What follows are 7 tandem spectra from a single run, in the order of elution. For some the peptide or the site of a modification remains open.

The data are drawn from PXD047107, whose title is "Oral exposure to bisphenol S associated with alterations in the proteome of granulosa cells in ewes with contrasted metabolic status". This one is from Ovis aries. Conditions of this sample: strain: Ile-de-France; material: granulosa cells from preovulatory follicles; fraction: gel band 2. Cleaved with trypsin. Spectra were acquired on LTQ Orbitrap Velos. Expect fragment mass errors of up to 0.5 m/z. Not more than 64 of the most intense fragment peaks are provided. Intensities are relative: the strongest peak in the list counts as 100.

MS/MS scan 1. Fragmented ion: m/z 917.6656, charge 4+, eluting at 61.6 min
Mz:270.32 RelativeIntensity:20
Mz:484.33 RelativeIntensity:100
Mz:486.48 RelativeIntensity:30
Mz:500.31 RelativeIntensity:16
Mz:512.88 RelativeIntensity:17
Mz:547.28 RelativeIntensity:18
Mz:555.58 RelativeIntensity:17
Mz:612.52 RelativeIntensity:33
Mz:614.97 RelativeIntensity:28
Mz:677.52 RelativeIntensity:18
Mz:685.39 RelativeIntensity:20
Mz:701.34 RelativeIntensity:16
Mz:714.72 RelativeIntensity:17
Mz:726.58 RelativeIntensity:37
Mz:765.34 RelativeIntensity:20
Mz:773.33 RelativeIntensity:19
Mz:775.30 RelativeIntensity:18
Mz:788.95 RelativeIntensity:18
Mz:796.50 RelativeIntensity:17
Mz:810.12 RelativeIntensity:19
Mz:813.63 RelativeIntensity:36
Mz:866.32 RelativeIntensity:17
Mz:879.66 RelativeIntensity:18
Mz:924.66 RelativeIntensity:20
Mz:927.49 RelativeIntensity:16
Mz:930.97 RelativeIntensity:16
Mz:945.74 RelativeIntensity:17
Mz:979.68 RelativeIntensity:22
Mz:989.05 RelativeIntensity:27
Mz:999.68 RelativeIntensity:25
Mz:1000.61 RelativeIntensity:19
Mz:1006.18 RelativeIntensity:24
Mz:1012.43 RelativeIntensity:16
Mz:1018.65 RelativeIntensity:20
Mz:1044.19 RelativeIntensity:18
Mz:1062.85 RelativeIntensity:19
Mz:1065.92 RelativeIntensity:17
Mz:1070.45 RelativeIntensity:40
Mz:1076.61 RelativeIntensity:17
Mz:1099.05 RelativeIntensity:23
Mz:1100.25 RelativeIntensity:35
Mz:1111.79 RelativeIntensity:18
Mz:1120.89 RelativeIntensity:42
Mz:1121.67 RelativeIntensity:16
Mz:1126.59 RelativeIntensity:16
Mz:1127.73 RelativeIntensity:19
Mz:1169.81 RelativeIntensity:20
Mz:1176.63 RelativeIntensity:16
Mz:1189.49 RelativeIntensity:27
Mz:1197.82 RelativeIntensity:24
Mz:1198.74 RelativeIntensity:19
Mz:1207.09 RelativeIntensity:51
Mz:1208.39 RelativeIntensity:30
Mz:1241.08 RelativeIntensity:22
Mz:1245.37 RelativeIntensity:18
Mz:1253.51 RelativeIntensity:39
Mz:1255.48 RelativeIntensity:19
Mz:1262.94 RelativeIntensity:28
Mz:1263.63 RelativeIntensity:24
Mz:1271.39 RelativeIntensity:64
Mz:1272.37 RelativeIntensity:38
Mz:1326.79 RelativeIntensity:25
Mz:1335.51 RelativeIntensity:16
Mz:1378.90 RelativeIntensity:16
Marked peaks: no assignments
Likeliest peptide: unassigned

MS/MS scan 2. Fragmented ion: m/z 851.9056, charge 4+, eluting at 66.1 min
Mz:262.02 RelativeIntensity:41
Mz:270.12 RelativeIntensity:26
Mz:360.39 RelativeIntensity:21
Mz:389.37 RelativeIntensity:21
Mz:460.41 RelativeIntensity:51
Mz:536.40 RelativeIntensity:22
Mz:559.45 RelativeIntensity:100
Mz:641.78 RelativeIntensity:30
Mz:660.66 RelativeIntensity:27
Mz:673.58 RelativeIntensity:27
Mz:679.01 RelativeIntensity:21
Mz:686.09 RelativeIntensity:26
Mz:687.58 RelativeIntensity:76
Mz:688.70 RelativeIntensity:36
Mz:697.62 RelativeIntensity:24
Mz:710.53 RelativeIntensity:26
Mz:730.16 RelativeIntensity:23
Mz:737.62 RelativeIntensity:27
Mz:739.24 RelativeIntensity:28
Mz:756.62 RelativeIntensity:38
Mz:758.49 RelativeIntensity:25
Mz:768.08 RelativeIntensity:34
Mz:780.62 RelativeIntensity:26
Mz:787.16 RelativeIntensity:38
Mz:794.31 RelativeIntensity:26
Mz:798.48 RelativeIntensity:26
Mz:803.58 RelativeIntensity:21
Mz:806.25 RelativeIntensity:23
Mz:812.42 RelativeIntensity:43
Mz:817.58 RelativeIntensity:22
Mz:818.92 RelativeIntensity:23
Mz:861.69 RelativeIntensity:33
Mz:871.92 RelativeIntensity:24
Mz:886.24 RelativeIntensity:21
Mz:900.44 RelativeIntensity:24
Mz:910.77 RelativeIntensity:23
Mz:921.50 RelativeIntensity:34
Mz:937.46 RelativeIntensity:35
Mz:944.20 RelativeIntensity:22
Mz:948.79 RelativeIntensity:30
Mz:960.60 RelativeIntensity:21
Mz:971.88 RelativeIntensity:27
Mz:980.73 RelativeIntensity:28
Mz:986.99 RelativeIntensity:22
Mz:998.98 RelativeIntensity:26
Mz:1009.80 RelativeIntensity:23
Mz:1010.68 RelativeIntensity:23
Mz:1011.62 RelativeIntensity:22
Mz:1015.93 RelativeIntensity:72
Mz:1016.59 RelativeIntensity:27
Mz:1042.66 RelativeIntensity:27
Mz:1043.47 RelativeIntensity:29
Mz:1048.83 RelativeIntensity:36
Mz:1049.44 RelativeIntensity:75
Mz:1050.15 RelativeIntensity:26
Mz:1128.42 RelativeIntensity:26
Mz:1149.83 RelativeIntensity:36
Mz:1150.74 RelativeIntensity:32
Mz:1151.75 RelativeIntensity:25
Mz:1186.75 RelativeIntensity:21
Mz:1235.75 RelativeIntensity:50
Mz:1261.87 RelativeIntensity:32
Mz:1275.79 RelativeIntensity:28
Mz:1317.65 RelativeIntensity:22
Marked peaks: 389.37 y3+ +TLR; 460.41 y4+ +A; 559.45 y5+ +V; 687.58 y6+ +K; 960.60 y8+ +LC(cam); 1261.87 y11+ +GDE; 937.46 y16++; 980.73 y17++ +S; 910.77 y24+++; 1015.93 y27+++ +ADE; 1048.83 y28+++ +V; 900.44 b8+; 1317.65 b12+; 998.98 b18++; 1186.75 y10-H2O+; 1149.83 b21-H2O++; 688.70 y6+ 13C
Likeliest peptide: TC(cam)VADESHAGC(pam)DKSLHTLFGDELC(cam)KVATLR (0.60)

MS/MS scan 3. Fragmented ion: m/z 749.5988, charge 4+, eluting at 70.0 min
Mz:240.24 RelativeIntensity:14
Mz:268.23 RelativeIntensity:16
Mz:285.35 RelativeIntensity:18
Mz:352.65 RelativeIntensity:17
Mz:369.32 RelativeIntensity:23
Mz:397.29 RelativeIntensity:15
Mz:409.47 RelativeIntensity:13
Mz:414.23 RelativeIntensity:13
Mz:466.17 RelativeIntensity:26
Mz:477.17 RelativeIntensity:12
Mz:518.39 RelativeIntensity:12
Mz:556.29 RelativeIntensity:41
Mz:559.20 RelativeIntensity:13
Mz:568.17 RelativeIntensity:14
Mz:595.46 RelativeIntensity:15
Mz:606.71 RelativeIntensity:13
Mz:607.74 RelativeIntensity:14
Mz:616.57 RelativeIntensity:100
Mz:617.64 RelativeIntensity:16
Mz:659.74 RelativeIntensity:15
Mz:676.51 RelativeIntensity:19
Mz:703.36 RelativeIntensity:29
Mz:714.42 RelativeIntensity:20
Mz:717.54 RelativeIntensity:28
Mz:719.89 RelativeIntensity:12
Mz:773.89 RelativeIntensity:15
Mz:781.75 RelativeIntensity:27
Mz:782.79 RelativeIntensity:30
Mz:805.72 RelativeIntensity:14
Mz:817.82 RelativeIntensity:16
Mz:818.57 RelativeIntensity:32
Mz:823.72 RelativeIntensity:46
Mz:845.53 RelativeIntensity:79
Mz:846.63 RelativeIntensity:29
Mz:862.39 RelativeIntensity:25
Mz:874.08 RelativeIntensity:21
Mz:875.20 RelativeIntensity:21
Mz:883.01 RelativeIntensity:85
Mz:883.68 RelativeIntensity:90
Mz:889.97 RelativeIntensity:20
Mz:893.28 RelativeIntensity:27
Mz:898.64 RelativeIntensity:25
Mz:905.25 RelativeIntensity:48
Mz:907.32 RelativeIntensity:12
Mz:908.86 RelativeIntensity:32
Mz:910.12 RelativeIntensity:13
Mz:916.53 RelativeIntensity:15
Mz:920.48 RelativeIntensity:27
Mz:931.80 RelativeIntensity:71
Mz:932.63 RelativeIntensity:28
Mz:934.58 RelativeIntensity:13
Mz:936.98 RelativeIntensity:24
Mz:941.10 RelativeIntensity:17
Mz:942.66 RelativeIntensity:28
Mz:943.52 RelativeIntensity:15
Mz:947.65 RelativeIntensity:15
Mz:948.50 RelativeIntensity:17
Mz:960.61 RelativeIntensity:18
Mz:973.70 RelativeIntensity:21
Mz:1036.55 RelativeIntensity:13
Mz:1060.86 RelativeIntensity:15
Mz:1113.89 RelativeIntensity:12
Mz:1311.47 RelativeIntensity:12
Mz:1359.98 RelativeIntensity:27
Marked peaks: 466.17 y4+; 595.46 y5+ +E; 845.53 y7+ +LH; 973.70 y8+ +K; 556.29 y9++ +H; 883.01 y15++; 285.35 b3+ +GNL; 414.23 b4+ +E; 676.51 b6+ +DF; 960.61 b8+ +FH; 616.57 b10++ +RN(deam); 717.54 b12++ +SD; 714.42 y6-H2O+; 268.23 b3-NH3+; 397.29 b4-NH3+; 934.58 b16-H2O++; 893.28 b15++ or b22+++; 931.80 b23+++ or y16-H2O++; 846.63 y7+ 13C
Likeliest peptide: GNLEDFFHRN(deam)SDGFFTHKLHEFDGK (0.90); GN(deam)LEDFFHRNSDGFFTHKLHEFDGK (0.05)
Same sequence; the site is what is uncertain.

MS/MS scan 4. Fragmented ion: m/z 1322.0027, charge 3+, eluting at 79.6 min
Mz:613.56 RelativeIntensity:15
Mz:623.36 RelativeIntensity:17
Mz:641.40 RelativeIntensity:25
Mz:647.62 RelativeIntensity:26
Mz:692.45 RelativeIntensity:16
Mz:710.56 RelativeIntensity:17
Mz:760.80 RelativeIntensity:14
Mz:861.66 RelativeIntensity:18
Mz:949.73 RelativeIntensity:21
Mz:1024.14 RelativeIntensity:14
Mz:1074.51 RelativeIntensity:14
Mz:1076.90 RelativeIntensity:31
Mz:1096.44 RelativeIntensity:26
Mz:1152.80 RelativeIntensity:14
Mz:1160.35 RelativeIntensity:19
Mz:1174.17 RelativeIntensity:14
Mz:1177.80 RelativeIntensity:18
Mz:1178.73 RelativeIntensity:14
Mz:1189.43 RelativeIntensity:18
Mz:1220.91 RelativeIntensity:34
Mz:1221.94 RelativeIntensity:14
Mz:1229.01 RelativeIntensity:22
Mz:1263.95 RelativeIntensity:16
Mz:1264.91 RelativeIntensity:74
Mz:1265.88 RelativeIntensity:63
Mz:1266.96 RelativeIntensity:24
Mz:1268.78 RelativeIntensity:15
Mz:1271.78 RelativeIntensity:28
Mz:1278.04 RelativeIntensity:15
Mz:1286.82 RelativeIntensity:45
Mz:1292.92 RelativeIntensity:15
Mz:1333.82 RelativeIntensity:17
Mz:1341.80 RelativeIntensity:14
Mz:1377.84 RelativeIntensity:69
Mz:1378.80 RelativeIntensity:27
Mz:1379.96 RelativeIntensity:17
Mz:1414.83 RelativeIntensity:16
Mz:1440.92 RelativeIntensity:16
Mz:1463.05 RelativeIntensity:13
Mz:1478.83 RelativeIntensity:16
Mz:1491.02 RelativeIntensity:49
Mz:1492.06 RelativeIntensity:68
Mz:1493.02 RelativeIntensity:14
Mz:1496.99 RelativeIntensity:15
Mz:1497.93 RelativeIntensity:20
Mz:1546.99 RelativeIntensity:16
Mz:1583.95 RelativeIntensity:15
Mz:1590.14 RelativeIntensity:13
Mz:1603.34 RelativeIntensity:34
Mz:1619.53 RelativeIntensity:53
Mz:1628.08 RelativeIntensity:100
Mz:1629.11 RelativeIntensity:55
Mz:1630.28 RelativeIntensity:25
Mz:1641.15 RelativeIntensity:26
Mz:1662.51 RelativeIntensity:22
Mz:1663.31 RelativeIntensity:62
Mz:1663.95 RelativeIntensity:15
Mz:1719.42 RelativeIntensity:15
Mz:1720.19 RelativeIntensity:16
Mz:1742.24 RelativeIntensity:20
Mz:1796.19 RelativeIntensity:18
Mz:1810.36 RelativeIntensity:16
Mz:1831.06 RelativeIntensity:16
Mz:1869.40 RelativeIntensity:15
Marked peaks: 647.62 y5+; 760.80 y6+ +I; 861.66 y7+ +T; 1076.90 y9+ +QS; 1177.80 y10+ +T; 1264.91 y11+ +S; 1377.84 y12+ +I; 1491.02 y13+ +L; 1628.08 y14+ +H; 1869.40 y16+ +KI; 1662.51 y29++; 641.40 b6+; 623.36 b6-H2O+; 710.56 b7-H2O+; 1478.83 b14-H2O+; 1160.35 b21-H2O++; 1341.80 b24-H2O++; 1178.73 y10+ 13C; 1265.88 y11+ 13C; 1378.80 y12+ 13C; 1629.11 y14+ 13C
Likeliest peptide: EGFGHLSPTGNTEFWLGNEKIHLISTQSTIPYVLR plus a sodium ion in place of a proton (+21.982 Da), site not determined (0.40)

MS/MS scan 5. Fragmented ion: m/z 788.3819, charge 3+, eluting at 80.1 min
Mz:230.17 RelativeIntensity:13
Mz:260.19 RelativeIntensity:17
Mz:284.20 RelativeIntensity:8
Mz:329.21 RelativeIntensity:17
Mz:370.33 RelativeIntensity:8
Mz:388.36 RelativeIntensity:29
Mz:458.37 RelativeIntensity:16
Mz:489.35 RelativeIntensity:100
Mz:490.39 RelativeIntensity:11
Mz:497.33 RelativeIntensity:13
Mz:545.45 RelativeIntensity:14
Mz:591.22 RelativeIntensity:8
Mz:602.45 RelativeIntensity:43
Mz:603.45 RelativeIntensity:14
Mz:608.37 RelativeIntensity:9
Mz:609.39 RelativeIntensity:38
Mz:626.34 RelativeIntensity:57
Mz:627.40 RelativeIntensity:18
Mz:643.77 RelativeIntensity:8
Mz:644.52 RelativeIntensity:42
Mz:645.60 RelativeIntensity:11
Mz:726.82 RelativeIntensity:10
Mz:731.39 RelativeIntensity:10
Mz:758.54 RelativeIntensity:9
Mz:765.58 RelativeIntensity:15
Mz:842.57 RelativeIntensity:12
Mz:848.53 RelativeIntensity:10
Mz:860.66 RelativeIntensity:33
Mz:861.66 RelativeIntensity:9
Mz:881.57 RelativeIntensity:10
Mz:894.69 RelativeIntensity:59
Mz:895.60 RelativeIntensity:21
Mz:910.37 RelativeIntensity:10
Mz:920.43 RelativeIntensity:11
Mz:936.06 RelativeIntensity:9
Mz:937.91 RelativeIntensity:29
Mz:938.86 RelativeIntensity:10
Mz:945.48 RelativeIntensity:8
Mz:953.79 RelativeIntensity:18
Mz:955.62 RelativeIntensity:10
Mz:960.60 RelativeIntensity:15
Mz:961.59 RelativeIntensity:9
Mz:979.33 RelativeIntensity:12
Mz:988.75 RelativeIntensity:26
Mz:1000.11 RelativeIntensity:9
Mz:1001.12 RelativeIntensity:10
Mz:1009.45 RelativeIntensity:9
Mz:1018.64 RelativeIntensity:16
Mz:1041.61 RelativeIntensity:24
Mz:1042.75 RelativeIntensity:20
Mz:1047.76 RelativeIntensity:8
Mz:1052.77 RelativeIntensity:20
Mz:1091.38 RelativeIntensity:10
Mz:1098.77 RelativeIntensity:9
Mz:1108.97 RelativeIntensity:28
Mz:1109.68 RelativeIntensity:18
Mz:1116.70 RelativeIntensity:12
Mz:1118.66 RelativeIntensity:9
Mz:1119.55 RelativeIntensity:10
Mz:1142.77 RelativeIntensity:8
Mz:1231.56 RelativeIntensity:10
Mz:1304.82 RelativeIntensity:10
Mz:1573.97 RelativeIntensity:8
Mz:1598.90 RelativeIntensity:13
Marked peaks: 260.19 y2+ +LK; 388.36 y3+ +Q; 489.35 y4+ +T; 602.45 y5+ +I; 765.58 y6+ +Y; 894.69 y7+ +E; 1041.61 y8+ +F; 1142.77 y9+ +T; 860.66 y15++; 910.37 y16++ +V; 953.79 y17++ +S; 230.17 b2+ +N(deam)N; 329.21 b3+ +V; 458.37 b4+ +E; 545.45 b5+ +S; 644.52 b6+ +V; 731.39 b7+ +S; 960.60 b9+ +QT; 1047.76 b10+ +S; 1598.90 b15+; 881.57 b16++ +Y; 937.91 b17++ +I; 988.75 b18++ +T; 1052.77 b19++ +Q; 1108.97 b20++ +L; 370.33 y3-H2O+; 626.34 b6-H2O+; 490.39 y4+ 13C; 603.45 y5+ 13C; 645.60 b6+ 13C; 895.60 y7+ 13C; 961.59 b9+ 13C; 1042.75 y8+ 13C
Likeliest peptide: N(deam)NVESVSQTSSSTFEYITQLK (0.65); NN(deam)VESVSQTSSSTFEYITQLK (0.30)
Same sequence; the site is what is uncertain.

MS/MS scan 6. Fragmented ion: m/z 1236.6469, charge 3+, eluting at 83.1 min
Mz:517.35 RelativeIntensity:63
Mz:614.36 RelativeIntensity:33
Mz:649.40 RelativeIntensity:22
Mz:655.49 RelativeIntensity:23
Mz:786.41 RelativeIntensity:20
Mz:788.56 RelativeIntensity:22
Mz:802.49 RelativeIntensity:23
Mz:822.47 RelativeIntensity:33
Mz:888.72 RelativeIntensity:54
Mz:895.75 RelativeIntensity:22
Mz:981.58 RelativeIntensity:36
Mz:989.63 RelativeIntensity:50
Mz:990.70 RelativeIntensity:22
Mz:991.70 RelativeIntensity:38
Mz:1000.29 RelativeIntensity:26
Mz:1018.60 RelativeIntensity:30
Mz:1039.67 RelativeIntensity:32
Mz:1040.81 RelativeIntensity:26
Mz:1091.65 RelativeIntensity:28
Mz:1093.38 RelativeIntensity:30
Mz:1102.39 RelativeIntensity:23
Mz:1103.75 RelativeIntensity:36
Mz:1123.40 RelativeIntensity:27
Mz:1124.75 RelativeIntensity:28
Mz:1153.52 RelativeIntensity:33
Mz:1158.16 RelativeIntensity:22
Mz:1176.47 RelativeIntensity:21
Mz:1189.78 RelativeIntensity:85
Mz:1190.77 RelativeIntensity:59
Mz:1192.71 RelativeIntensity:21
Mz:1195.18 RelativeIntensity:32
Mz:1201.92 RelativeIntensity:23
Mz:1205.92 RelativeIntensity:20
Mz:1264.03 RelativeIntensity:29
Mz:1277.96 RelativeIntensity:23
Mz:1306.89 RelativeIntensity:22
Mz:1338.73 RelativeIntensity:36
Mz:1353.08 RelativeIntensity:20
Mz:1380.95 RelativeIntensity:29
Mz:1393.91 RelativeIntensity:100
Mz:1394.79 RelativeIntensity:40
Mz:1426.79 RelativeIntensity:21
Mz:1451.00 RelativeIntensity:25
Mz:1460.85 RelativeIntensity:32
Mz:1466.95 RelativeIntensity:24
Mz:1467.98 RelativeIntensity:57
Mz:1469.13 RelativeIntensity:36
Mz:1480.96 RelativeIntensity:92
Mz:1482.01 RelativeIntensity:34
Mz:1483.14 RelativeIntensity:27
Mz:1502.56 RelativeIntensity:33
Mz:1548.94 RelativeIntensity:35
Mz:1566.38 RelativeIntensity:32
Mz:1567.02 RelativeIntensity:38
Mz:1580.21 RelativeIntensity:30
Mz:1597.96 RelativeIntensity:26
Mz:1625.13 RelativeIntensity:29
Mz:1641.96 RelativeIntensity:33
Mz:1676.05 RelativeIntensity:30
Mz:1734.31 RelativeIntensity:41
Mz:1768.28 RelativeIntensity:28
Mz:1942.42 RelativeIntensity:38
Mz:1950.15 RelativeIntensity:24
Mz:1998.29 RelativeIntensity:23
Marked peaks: 517.35 y4+; 888.72 y8+; 989.63 y9+ +T; 1189.78 y11+ +SL; 1393.91 y13+ +GF; 1480.96 y14+ +S; 1039.67 b10+; 990.70 y9+ 13C; 1040.81 b10+ 13C; 1190.77 y11+ 13C; 1394.79 y13+ 13C; 1482.01 y14+ 13C
Likeliest peptide: LQESGPSLVKPSQTLSLTC(cam)TVSGFSLTSNAVGWVR isolated at M+1 (0.80)

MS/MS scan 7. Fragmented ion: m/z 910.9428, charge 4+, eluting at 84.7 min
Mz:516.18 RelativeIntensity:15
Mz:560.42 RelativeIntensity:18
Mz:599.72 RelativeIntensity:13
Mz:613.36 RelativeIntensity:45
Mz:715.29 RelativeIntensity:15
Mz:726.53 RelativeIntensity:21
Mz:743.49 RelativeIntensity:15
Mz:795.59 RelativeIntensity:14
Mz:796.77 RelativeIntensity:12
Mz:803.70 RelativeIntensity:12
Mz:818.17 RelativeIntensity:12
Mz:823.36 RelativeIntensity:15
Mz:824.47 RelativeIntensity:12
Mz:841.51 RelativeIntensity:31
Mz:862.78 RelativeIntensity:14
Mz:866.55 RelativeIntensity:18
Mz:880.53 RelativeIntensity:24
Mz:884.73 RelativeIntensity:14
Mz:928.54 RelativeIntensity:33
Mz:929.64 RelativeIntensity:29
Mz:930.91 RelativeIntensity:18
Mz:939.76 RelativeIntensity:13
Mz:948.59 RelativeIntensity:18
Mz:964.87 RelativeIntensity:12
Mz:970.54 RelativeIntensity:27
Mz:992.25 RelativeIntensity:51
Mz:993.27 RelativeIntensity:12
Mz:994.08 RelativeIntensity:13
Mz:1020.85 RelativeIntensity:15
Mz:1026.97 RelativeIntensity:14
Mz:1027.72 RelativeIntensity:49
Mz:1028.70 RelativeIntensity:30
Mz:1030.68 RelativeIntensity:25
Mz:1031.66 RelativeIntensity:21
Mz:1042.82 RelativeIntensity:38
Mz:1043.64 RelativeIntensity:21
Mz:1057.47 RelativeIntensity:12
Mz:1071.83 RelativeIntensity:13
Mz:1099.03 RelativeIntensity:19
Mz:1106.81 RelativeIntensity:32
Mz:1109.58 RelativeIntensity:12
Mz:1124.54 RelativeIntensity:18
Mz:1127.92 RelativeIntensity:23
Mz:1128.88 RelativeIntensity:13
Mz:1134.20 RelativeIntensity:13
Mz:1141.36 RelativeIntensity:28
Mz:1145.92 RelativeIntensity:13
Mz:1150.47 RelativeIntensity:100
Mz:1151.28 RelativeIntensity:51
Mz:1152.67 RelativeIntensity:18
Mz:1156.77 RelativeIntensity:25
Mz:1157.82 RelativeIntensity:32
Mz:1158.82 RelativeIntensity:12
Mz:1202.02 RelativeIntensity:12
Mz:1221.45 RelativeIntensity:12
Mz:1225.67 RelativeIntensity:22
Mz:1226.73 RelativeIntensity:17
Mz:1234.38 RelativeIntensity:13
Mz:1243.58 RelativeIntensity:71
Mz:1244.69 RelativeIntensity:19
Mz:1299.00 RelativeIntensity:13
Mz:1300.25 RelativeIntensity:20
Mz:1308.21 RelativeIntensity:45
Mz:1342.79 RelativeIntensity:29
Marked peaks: 560.42 y4+; 929.64 y7+ +QLK; 1030.68 y8+ +T; 948.59 y15++; 992.25 y16++ +S; 1042.82 y17++ +T; 1106.81 y18++ +Q; 1150.47 y19++ +S; 928.54 b8+; 1027.72 b9+ +V; 1156.77 b10+ +E; 1342.79 b12+ +SV; 1225.67 b11-H2O+; 1243.58 b11+ or y21++; 1028.70 b9+ 13C; 1031.66 y8+ 13C; 1226.73 b11-H2O+ 13C
Likeliest peptide: SVEDLRNNVESVSQTSSSTFEYITQLKNIWK + a potassium ion in place of a proton (+37.956 Da) (site open) (0.40)